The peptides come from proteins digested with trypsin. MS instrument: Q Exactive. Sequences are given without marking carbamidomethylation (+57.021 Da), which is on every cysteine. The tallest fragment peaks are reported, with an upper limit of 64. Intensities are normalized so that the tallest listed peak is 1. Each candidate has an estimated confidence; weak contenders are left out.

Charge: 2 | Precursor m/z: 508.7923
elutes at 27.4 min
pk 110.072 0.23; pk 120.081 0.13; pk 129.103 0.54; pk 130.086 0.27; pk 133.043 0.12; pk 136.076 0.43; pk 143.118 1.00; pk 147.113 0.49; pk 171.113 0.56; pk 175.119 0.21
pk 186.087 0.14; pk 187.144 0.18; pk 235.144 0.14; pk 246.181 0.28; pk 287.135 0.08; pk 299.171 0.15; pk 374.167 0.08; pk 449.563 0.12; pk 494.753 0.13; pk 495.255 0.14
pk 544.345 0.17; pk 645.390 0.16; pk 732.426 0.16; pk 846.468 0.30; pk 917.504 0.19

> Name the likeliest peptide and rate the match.
VANSTANLVK
Probability correct: 99%

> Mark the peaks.
143.118 -> a2, 171.113 -> b2, 129.103 -> y1-H2O, 147.113 -> y1, 846.468 -> y8, 246.181 -> y2, 130.086 -> y1-NH3, 917.504 -> y9, 544.345 -> y5, 645.390 -> y6, 732.426 -> y7, 299.171 -> int ANL, 186.087 -> int AN, 287.135 -> int TAN, 374.167 -> int ANST

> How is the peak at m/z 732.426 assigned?
The identity of the m/z 732.426 peak is y7: the last 7 residues (STANLVK), charge 1+.